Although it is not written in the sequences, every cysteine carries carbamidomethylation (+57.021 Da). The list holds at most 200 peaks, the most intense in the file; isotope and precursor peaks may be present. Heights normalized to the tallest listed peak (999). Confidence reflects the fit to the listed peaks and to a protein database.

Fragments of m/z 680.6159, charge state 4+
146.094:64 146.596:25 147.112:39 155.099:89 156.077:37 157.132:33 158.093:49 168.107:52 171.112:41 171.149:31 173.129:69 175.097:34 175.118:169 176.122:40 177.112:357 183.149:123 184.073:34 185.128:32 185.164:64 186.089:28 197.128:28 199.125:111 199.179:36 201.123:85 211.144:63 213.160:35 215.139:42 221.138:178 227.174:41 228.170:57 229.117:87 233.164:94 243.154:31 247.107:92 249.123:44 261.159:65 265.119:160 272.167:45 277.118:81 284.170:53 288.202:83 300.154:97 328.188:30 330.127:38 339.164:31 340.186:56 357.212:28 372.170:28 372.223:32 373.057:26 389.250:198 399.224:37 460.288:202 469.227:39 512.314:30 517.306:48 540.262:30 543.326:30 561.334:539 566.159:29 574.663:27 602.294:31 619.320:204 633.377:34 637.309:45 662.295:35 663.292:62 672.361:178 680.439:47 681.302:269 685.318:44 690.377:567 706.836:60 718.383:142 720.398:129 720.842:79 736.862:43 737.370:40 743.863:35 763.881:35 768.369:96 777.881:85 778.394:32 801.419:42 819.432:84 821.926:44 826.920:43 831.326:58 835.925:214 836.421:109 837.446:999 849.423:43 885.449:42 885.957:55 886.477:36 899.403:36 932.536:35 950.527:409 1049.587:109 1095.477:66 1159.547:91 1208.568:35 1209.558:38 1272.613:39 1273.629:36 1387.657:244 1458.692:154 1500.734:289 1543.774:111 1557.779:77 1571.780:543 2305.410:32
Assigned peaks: 157.132 int(LA-28), 158.093 y1-17, 171.112 int(AV), 173.129 int(TV-28), 175.118 y1, 176.122 y1+i, 185.128 int(LA), 185.164 int(VL-28), 197.128 int(TL-18), 201.123 int(TV), 211.144 b2-17, 213.160 int(VL), 215.139 int(TL), 228.170 b2, 229.117 int(LD), 233.164 int(LF-28), 249.123 int(FE-28), 261.159 int(LF), 272.167 y5-18^2, 277.118 int(FE), 288.202 y2, 300.154 int(DLA), 328.188 int(VLD), 340.186 b3-17, 357.212 b3, 372.223 y3-17, 389.250 y3, 399.224 int(DLAV), 460.288 y4, 543.326 y5-18, 561.334 y5, 672.361 y6-18, 685.318 b12-18^2, 690.377 y6, 777.881 b14-17^2, 819.432 y7-18, 826.920 b15-18^2, 831.326 b7, 835.925 b15^2, 836.421 b15^2+i, 837.446 y7, 885.449 b16^2, 885.957 b16^2+i, 950.527 y8, 1049.587 y9, 1159.547 b10, 1272.613 b11, 1387.657 b12, 1500.734 b13, 1543.774 a14, 1571.780 b14
Rank 1: VKEDEDDKTVLDLAVVLFETATLR
Confidence: 99%
Molecular formula: C120H199N29O42 | Calculated mass: 2718.4327 Da | Precursor error: +0.6 ppm | Explained intensity: 63% | Taxon: Cricetulus griseus | Measured neutral mass: 2718.434 Da

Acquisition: Sample origin: Cricetulus griseus. Experimental condition: strain: CHO cells; material: cells; extract: membrane fraction. Digestion of the proteins employed trypsin. Spectra from Q Exactive HF. Fragment m/z values are singly charged equivalents where a charge could be assigned, and as recorded otherwise.